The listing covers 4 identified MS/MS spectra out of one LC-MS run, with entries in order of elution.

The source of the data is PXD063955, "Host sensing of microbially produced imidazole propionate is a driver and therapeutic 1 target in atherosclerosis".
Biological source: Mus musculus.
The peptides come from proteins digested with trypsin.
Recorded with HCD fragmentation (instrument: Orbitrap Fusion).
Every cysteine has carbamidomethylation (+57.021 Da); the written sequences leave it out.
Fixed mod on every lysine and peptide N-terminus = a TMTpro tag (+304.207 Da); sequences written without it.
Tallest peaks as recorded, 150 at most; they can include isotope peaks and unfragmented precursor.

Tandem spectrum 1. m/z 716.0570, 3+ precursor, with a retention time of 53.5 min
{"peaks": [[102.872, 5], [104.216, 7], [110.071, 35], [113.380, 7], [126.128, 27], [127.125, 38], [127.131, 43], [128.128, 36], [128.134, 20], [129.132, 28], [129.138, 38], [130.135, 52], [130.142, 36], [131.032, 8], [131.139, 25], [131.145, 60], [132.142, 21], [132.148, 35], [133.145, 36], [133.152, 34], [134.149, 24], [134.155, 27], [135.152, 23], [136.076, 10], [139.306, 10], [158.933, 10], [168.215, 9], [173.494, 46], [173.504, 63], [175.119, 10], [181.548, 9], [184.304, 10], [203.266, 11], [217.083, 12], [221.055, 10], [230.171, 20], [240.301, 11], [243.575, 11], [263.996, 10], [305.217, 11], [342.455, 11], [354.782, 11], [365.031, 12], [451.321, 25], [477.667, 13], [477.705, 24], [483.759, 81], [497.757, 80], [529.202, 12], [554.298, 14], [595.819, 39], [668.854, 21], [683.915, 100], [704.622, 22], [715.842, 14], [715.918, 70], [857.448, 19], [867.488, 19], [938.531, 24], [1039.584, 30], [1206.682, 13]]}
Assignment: AAHSEGHITAGLDMK (confident)
Intensity explained: 58%
Fragment annotation: 110.071 [imm H], 126.128 [reporter], 127.125 [reporter], 127.131 [reporter], 128.128 [reporter], 128.134 [reporter], 129.132 [reporter], 129.138 [reporter], 130.135 [reporter], 130.142 [reporter], 131.139 [reporter], 131.145 [reporter], 132.142 [reporter], 132.148 [reporter], 133.145 [reporter], 133.152 [reporter], 134.149 [reporter], 134.155 [reporter], 135.152 [reporter], 305.217 [whole tag], 451.321 [y1+], 497.757 [b7++], 554.298 [b8++], 595.819 [b9-H2O++], 668.854 [b11++], 857.448 [b6+], 867.488 [y5+], 938.531 [y6+], 1039.584 [y7+]

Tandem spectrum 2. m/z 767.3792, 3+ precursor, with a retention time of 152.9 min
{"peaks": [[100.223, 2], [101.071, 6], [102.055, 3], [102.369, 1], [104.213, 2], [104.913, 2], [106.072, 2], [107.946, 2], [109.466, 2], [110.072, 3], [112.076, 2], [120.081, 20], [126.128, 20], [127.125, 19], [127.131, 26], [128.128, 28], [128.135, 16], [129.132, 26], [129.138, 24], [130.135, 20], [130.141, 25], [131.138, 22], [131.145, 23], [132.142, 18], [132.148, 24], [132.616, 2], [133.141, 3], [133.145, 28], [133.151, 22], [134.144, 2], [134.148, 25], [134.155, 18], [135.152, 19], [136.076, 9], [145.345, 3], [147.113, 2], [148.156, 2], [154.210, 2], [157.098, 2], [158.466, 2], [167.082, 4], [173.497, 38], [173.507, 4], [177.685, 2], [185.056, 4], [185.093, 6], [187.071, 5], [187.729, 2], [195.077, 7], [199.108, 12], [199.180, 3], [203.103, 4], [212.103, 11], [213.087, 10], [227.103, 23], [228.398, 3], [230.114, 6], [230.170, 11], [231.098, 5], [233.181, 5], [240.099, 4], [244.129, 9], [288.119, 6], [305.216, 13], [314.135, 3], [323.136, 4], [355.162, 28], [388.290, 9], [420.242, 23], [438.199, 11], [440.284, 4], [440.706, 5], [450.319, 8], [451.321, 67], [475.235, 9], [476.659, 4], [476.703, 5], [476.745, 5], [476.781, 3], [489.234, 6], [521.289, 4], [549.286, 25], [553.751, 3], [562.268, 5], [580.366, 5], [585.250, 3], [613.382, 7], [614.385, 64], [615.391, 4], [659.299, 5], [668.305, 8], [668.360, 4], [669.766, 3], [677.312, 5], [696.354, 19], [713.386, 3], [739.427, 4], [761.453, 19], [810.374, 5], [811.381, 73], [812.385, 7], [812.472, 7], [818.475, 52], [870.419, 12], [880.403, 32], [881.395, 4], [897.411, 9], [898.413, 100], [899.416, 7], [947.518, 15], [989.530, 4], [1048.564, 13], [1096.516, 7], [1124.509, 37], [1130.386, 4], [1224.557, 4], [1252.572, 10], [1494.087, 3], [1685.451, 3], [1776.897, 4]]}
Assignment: DEFDSPEQTEGFYK (confident)
Intensity explained: 80%
Fragment annotation: 101.071 [imm Q], 102.055 [imm E], 120.081 [imm F], 126.128 [reporter], 127.125 [reporter], 127.131 [reporter], 128.128 [reporter], 128.135 [reporter], 129.132 [reporter], 129.138 [reporter], 130.135 [reporter], 130.141 [reporter], 131.138 [reporter], 131.145 [reporter], 132.142 [reporter], 132.148 [reporter], 133.141 [reporter], 133.145 [reporter], 133.151 [reporter], 134.144 [reporter], 134.148 [reporter], 134.155 [reporter], 135.152 [reporter], 136.076 [imm Y], 157.098 [internal SP-CO], 167.082 [internal SP-H2O], 185.093 [internal SP], 187.071 [internal EG], 199.108 [internal PE-CO], 203.103 [internal TE-CO], 212.103 [internal QT-H2O], 213.087 [internal TE-H2O], 227.103 [internal PE], 230.114 [internal QT], 231.098 [internal TE], 288.119 [internal TEG], 305.216 [whole tag], 314.135 [internal SPE], 355.162 [internal PEQ], 420.242 [b1+], 451.321 [y1+], 521.289 [a2+], 549.286 [b2+], 585.250 [internal PEQTE], 614.385 [y2+], 615.391 [y2+ isotope], 668.360 [a3+], 696.354 [b3+], 761.453 [y3+], 811.381 [b4+], 812.385 [b4+ isotope], 818.475 [y4+], 870.419 [a5+], 880.403 [b5-H2O+], 898.413 [b5+], 899.416 [b5+ isotope], 947.518 [y5+], 1048.564 [y6+], 1096.516 [a7+], 1124.509 [b7+], 1252.572 [b8+]

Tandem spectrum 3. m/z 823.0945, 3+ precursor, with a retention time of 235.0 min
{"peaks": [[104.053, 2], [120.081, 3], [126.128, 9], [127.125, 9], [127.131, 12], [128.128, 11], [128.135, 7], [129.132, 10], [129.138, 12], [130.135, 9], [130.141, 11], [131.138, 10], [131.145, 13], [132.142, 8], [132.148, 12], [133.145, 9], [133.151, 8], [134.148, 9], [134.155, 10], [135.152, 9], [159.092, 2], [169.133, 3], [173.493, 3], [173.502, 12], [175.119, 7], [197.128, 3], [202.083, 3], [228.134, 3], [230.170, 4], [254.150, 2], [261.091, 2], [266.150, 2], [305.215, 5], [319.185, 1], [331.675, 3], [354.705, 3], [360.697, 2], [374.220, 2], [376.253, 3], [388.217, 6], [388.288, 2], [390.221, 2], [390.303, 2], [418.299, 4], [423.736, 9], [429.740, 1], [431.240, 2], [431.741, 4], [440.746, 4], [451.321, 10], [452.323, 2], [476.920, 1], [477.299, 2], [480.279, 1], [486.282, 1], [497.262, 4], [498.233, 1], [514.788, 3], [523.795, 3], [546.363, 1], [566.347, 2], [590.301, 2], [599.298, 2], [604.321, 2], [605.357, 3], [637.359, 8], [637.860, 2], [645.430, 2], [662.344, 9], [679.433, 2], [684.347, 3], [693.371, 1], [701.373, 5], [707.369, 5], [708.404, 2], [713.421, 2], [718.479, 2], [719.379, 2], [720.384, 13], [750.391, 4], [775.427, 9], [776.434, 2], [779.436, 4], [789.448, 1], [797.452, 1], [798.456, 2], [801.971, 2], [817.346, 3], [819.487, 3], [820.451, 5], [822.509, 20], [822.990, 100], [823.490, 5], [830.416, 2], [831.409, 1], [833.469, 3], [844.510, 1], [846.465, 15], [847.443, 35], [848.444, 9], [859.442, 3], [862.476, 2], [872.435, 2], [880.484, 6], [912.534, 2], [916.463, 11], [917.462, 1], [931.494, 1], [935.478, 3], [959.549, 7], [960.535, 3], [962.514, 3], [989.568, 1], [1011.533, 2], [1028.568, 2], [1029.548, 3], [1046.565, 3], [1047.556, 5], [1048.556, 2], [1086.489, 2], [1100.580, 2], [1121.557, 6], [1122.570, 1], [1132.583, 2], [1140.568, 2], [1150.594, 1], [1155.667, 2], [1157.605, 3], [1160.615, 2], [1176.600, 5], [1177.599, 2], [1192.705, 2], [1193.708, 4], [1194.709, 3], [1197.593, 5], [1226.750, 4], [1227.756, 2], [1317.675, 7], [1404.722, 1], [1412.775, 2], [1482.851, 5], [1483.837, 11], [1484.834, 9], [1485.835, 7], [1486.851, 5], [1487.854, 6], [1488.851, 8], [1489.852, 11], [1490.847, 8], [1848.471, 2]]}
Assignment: TAQDLETSPVWDLGSSSLTR (probable)
Intensity explained: 31%
Fragment annotation: 126.128 [reporter], 127.125 [reporter], 127.131 [reporter], 128.128 [reporter], 128.135 [reporter], 129.132 [reporter], 129.138 [reporter], 130.135 [reporter], 130.141 [reporter], 131.138 [reporter], 131.145 [reporter], 132.142 [reporter], 132.148 [reporter], 133.145 [reporter], 133.151 [reporter], 134.148 [reporter], 134.155 [reporter], 135.152 [reporter], 159.092 [imm W], 175.119 [y1+], 305.215 [whole tag], 477.299 [b2+], 605.357 [b3+], 707.369 [y7+], 720.384 [b4+], 820.451 [y8+], 833.469 [b5+], 935.478 [y9+], 962.514 [b6+], 1121.557 [y10+], 1122.570 [y10+ isotope], 1132.583 [b8-H2O+], 1150.594 [b8+], 1317.675 [y12+], 1404.722 [y13+]
Apparently also in the isolation window: FGQAATMEGIGAIGGTPPAFNR, charge 3, m/z 823.10; its peaks: 604.321 [y5+], 637.359 [b3+], 701.373 [y6+], 708.404 [b4+], 779.436 [b5+], 859.442 [y8+], 880.484 [b6+], 916.463 [y9+], 1029.548 [y10+], 1100.580 [y11+], 1140.568 [b8+], 1157.605 [y12+], 1197.593 [b9+]

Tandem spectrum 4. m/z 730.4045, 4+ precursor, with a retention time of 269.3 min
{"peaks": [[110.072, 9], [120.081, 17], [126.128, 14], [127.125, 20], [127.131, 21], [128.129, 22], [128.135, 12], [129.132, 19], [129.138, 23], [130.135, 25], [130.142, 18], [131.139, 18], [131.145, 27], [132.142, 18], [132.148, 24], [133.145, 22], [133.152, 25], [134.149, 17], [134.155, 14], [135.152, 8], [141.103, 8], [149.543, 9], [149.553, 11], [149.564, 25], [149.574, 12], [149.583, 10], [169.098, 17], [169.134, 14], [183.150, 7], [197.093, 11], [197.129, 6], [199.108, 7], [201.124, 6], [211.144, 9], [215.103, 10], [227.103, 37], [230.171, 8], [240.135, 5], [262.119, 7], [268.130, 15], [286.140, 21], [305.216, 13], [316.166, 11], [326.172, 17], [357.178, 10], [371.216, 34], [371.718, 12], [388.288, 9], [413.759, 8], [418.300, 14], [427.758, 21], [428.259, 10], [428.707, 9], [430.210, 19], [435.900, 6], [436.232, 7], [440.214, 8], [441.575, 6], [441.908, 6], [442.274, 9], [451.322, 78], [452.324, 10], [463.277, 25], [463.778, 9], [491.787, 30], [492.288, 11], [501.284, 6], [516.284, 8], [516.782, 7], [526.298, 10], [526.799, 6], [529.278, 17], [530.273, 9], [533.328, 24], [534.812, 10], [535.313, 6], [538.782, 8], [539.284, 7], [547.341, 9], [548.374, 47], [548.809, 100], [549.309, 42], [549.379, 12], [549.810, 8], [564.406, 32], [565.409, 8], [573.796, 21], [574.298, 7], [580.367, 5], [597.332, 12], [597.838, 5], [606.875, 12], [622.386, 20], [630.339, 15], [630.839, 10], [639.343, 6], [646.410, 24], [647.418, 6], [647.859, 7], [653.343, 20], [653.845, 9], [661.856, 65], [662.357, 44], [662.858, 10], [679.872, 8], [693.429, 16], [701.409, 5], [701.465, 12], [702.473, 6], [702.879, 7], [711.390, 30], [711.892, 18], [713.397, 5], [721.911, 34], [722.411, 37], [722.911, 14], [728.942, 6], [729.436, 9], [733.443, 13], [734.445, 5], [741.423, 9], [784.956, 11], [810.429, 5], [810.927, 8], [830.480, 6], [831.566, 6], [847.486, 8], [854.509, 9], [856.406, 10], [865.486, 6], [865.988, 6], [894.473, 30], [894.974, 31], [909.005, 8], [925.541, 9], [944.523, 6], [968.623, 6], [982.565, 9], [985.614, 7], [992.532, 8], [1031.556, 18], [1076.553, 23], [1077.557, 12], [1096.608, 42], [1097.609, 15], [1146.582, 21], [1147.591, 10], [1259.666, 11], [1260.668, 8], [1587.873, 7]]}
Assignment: LDLSNNDISSLPCSLGNLHLK (confident)
Intensity explained: 33%
Fragment annotation: 110.072 [imm H], 126.128 [reporter], 127.125 [reporter], 127.131 [reporter], 128.129 [reporter], 128.135 [reporter], 129.132 [reporter], 129.138 [reporter], 130.135 [reporter], 130.142 [reporter], 131.139 [reporter], 131.145 [reporter], 132.142 [reporter], 132.148 [reporter], 133.145 [reporter], 133.152 [reporter], 134.149 [reporter], 134.155 [reporter], 135.152 [reporter], 305.216 [whole tag], 418.300 [b1+], 451.322 [y1+], 452.324 [y1+ isotope], 533.328 [b2+], 564.406 [y2+], 565.409 [y2+ isotope], 646.410 [b3+], 647.418 [b3+ isotope], 701.465 [y3+], 702.473 [y3+ isotope], 713.397 [y10-NH3++], 721.911 [y10++], 722.411 [y10++ isotope], 722.911 [y10++ 2nd isotope], 733.443 [b4+], 734.445 [b4+ isotope], 847.486 [b5+], 865.486 [y13++], 865.988 [y13++ isotope], 985.614 [y6+], 1076.553 [b7+], 1077.557 [b7+ isotope]